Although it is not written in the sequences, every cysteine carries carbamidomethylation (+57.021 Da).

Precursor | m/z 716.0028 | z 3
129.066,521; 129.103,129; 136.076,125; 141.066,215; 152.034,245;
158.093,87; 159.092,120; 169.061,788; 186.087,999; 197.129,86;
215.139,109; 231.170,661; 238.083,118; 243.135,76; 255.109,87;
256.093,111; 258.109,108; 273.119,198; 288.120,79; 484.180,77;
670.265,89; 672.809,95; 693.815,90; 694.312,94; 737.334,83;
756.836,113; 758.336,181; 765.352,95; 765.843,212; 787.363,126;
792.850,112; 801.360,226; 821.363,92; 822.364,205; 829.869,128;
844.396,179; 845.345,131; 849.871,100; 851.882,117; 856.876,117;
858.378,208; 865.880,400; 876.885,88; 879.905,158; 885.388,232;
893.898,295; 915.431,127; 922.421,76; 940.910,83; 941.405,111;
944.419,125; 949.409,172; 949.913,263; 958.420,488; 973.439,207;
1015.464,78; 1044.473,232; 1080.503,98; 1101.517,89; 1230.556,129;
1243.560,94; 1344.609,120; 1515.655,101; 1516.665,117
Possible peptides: {"GQSGAGNNWAKGHYTEGAELV": "90%"}
Modified residues: none
Calculated monoisotopic mass: 2144.9875 Da
Intensity explained: 54%
Bonds covered: 7 of 20
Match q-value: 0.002
Specificity: one end was not made by the enzyme
Stretches of unproven order: G1-Q2, G4-T15, L20-V21
Identified fragments: b2 = 186.087, b2-NH3 = 169.061, y2 = 231.170, int GA = 129.066, b19++ = 958.420, b18++ = 893.898, b19-NH3++ = 949.913, b18-NH3++ = 885.388, b17++ = 858.378, b3 = 273.119, b19-H2O++ = 949.409, b16++ = 829.869, imm Y = 136.076, imm W = 159.092, b15-NH3++ = 756.836, b3-NH3 = 256.093, int EL-CO = 215.139, int EGA = 258.109, b17-NH3++ = 849.871, b15++ = 765.352, b16-NH3++ = 821.363, b3-H2O = 255.109, a2 = 158.093, int TEG = 288.120, int EL = 243.135

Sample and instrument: Species of origin: Trichoplusia ni. Sample conditions: strain: High Five cells; material: purified recombinant human UBR4/KCMF1/CALM1 complex with copurified insect proteins; extract: HisTrap affinity and size-exclusion purification. Enzyme used for proteolysis: Asp-N. Setup: Orbitrap Exploris 480, HCD.